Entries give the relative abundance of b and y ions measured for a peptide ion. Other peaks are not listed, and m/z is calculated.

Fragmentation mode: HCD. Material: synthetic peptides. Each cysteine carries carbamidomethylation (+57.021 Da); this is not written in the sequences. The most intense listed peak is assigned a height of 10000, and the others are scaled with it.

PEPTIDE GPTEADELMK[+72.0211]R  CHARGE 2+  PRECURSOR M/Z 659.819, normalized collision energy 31
155.081|7852 (b2)
175.119|6147 (y1)
256.129|4714 (b3)
375.235|2162 (y2)
385.172|1169 (b4)
456.209|572 (b5)
506.276|3562 (y3)
571.236|564 (b6)
619.360|3579 (y4)
631.308|1342 (y10++)
700.278|204 (b7)
748.402|4878 (y5)
813.362|282 (b8)
863.429|7544 (y6)
934.466|10000 (y7)
1063.509|5527 (y8)
1164.557|4851 (y9)

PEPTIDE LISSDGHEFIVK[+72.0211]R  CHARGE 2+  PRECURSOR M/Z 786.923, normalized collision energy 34
175.119|2664 (y1)
227.175|2783 (b2)
314.207|556 (b3)
375.235|1719 (y2)
474.303|2561 (y3)
500.782|1528 (y7++)
516.266|184 (b5)
529.293|1086 (y8++)
573.288|149 (b6)
586.807|889 (y9++)
587.388|1890 (y4)
630.323|1962 (y10++)
673.839|6558 (y11++)
710.347|723 (b7)
730.381|2252 (y12++)
734.456|5361 (y5)
839.389|1002 (b8)
863.499|5894 (y6)
986.458|836 (b9)
1000.557|2277 (y7)
1057.579|4666 (y8)
1099.542|687 (b10)
1172.606|1888 (y9)
1198.610|464 (b11)
1259.638|2339 (y10)
1346.670|10000 (y11)
1398.726|201 (b12)
1459.754|306 (y12)

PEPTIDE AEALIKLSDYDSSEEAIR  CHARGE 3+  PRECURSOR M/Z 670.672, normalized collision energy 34
175.119|10000 (y1)
201.087|6182 (b2)
272.124|642 (b3)
288.203|494 (y2)
385.208|3474 (b4)
488.283|4839 (y4)
756.862|5918 (y13++)
791.389|603 (y7)
813.404|5908 (y14++)